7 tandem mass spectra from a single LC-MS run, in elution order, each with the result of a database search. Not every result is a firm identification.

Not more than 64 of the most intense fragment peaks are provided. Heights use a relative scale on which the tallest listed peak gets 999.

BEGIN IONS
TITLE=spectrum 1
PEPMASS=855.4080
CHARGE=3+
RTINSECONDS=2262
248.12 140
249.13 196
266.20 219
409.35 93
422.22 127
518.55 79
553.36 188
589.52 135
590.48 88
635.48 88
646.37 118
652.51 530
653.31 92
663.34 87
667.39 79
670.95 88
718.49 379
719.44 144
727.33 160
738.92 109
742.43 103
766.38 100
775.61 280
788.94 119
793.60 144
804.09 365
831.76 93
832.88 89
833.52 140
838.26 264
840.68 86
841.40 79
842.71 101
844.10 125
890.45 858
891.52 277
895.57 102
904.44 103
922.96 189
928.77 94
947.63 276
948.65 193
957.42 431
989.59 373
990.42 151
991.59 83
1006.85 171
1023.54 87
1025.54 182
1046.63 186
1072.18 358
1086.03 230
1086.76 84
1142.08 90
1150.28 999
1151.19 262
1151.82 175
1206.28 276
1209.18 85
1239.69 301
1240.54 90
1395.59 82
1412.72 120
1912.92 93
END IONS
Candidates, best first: no peptide assigned
Measured neutral mass: 2563.202 Da

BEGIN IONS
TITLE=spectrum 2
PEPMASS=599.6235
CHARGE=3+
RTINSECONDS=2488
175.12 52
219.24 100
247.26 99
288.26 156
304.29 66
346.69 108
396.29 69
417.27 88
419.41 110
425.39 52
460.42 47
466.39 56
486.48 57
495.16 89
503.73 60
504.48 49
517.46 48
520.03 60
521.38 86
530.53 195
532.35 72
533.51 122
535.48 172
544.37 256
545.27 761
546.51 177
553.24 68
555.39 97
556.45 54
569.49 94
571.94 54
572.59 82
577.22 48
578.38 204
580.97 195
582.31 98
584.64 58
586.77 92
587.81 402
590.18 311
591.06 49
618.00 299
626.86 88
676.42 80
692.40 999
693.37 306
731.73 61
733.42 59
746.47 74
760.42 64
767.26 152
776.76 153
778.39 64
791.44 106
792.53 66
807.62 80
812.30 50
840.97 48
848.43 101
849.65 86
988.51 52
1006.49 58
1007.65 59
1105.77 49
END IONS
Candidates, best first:
#1 VFDKES(fo)NGTVM(ox)GAELR (low)
#2 VFDK(fo)ESNGTVM(ox)GAELR (very low)
#3 VFDKESNGT(fo)VM(ox)GAELR (very low)
Measured neutral mass: 1795.849 Da
Marked peaks (first sequence):
m/z 175.12: y1
m/z 219.24: a2
m/z 247.26: b2
m/z 288.26: y2
m/z 346.69: y6 2+
m/z 396.29: y7 2+
m/z 417.27: y3
m/z 466.39: y9-H2O 2+
m/z 503.73: b9 2+
m/z 532.35: y10 2+
m/z 544.37: b10-H2O 2+
m/z 545.27: y5
m/z 553.24: b10 2+
m/z 580.97: y11-H2O 2+
m/z 590.18: y11 2+
m/z 618.00: b11-H2O 2+
m/z 626.86: b11 2+
m/z 692.40: y6
m/z 693.37: y6 isotope
m/z 746.47: b14-H2O 2+
m/z 791.44: y7
m/z 792.53: y7 isotope
m/z 848.43: b7
m/z 988.51: b9-H2O
m/z 1006.49: b9

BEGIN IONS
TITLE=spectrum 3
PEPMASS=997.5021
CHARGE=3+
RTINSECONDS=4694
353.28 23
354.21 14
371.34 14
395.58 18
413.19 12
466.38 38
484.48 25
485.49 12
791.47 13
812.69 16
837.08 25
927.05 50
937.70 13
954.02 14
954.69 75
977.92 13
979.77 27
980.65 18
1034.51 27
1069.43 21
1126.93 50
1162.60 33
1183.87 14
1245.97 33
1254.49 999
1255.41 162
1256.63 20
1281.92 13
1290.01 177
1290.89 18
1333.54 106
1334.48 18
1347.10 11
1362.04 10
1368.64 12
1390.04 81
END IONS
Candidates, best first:
#1 VIISAPSADAPMFVMGVNH(cam)EKYDNSLK (very low)
#2 VIISAPSADAPM(cam)FVMGVNHEKYDNSLK (very low)
#3 VIISAPSADAPMFVM(cam)GVNHEKYDNSLK (very low)
#4 VIISAPSADAPMFVMGVNHEK(cam)YDNSLK (very low)
Measured neutral mass: 2989.484 Da
Marked peaks (first sequence):
m/z 466.38: b5-H2O
m/z 484.48: b5
m/z 837.08: y14-H2O 2+
m/z 927.05: y25 3+
m/z 1069.43: y18 2+
m/z 1254.49: y22 2+
m/z 1290.01: y23 2+
m/z 1333.54: y24 2+
m/z 1390.04: y25 2+

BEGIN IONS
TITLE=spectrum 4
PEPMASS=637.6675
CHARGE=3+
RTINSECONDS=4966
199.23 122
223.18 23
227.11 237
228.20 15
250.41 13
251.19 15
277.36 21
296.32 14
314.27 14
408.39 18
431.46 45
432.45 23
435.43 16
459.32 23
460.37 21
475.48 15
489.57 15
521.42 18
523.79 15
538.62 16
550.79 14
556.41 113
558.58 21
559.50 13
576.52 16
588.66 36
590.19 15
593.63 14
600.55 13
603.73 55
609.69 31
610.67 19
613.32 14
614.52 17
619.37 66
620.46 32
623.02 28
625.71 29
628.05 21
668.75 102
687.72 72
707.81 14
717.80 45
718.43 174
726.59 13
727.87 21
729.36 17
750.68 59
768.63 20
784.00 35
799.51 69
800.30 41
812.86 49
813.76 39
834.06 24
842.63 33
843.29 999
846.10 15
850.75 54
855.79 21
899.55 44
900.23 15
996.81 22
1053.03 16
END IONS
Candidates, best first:
#1 LLSYVDD(cam)EAFIRDVAK (very low)
#2 LLSYVDDE(cam)AFIRDVAK (very low)
#3 LLSYVD(cam)DEAFIRDVAK (very low)
#4 LLSYVDDEAFIRD(cam)VAK (very low)
Measured neutral mass: 1909.981 Da
Marked peaks (first sequence):
m/z 199.23: a2
m/z 227.11: b2
m/z 459.32: b4-H2O
m/z 556.41: y14-H2O 3+
m/z 668.75: y11 2+
m/z 717.80: y12 2+
m/z 799.51: y13 2+
m/z 843.29: y14 2+
m/z 899.55: y15 2+

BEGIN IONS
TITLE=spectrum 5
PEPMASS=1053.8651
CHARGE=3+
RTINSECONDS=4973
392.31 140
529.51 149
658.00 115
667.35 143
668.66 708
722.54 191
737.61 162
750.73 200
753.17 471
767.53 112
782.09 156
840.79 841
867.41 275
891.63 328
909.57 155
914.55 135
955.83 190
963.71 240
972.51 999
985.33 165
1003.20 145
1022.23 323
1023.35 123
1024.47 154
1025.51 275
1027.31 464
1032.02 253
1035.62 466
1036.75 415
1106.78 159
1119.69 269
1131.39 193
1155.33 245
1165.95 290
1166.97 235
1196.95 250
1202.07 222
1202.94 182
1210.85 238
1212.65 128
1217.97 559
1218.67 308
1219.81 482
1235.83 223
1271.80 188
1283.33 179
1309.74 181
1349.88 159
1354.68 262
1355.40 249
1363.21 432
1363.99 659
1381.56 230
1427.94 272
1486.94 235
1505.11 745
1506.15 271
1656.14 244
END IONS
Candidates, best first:
#1 YASIC(cam)QQN(-nh3)GIVPIVEPEILPDGDHDLKR (very low)
#2 YASIC(cam)QQ(-nh3)NGIVPIVEPEILPDGDHDLKR (very low)
Measured neutral mass: 3158.573 Da
Marked peaks (first sequence):
m/z 668.66: y5
m/z 753.17: y13 2+
m/z 840.79: y7
m/z 867.41: y15 2+
m/z 909.57: y24 3+
m/z 955.83: y8
m/z 972.51: y17 2+
m/z 1106.78: y20 2+
m/z 1155.33: y21 2+
m/z 1165.95: y10
m/z 1166.97: y10 isotope
m/z 1217.97: b11
m/z 1283.33: y23 2+
m/z 1363.21: y24 2+
m/z 1427.94: b13
m/z 1505.11: y13
m/z 1506.15: y13 isotope
m/z 1656.14: b15

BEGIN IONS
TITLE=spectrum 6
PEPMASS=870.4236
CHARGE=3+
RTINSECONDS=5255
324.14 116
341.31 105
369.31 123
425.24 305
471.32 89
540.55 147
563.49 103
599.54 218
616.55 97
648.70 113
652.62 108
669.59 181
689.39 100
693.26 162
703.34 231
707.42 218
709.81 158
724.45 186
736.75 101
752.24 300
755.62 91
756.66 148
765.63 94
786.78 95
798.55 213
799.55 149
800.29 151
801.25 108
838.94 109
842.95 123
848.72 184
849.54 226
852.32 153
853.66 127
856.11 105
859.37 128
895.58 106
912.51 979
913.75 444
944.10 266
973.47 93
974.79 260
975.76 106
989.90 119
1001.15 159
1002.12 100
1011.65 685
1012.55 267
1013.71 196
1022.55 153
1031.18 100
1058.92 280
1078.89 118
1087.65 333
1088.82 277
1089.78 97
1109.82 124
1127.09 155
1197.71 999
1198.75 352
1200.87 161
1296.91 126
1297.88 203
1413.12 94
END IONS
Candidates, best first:
#1 GIWHN(deam)DNKSFLVWVNEEDHLR (low)
#2 GIWHNDN(deam)KSFLVWVNEEDHLR (very low)
Measured neutral mass: 2608.249 Da
Marked peaks (first sequence):
m/z 425.24: y3
m/z 540.55: y4
m/z 599.54: y9 2+
m/z 669.59: y5
m/z 724.45: b6
m/z 798.55: y6
m/z 800.29: b13 2+
m/z 849.54: b14 2+
m/z 895.58: y7-NH3
m/z 912.51: y7
m/z 1001.15: y16 2+
m/z 1011.65: y8
m/z 1012.55: y8 isotope
m/z 1058.92: y17 2+
m/z 1127.09: y18 2+
m/z 1197.71: y9
m/z 1198.75: y9 isotope
m/z 1296.91: y10

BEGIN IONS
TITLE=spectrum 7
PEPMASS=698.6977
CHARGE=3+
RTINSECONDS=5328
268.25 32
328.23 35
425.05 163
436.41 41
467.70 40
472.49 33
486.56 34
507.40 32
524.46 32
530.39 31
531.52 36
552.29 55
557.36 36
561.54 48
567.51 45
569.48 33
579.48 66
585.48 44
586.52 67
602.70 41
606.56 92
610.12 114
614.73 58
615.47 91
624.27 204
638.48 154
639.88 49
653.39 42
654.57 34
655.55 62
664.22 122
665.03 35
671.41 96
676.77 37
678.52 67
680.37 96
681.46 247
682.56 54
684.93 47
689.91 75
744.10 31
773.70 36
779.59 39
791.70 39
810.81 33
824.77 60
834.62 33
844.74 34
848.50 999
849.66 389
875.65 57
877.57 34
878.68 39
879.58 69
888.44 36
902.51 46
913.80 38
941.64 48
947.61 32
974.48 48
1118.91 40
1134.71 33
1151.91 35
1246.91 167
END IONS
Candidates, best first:
#1 NKTWK(carb)FVEGLPINDFSR (low)
#2 (carb)-NKTWKFVEGLPINDFSR (very low)
Measured neutral mass: 2093.071 Da
Marked peaks (first sequence):
m/z 425.05: b6 2+ or y7 2+
m/z 507.40: y4-NH3
m/z 524.46: y4
m/z 530.39: b4
m/z 567.51: b9 2+
m/z 624.27: y11 2+ or b10 2+
m/z 638.48: y5
m/z 848.50: y7
m/z 849.66: y7 isotope
m/z 947.61: b7
m/z 1246.91: b10 or y11

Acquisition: Biological source: Mus musculus. Proteomic study of mouse soleus muscle under altered gravity (spaceflight, hypergravity and hindlimb unloading) to find gravity-responsive proteins linked to muscle and bone loss. Muscles from male C57BL/6J mice were analysed against matched controls, and soluble and insoluble protein fractions appear to have been measured separately. Soleus muscle proteins, apparently split into soluble and insoluble fractions, tryptic digestion, LC-MS/MS data-dependent acquisition on LTQ Orbitrap Elite; Mascot search against UniProt, 1% FDR; label-free quantification in Progenesis. The sample: strain: C57BL/6J; material: soleus muscle; treatment: spaceflight. The digest was prepared with trypsin. Instrument for these spectra: LTQ Orbitrap Elite. Fragment m/z values are accurate only to about 0.5.